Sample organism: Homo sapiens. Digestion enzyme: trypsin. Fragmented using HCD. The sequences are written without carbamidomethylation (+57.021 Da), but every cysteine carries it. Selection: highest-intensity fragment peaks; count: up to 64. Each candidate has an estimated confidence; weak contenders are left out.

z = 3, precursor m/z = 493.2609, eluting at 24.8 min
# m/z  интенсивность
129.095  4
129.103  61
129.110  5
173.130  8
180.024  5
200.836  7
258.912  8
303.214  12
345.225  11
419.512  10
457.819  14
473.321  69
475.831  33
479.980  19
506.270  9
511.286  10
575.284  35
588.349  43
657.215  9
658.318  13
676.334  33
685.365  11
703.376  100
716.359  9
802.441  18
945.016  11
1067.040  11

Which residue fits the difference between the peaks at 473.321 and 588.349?
Gap 115.028: aspartate (D), residue mass 115.027.

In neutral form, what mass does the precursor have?
1476.761 Da; that is (m/z − 1.00728) times 3.

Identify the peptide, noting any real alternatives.
KDAM(ox)ITVDDGIRK 99%

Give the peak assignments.
  703.376 y6
  473.321 y4
  129.103 y1-H2O
  588.349 y5
  575.284 b5
  676.334 b6
  802.441 y7
  658.318 b6-H2O
  303.214 y2
  685.365 y6-H2O
  511.286 b5-CH4SO

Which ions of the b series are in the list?
b5 and b6.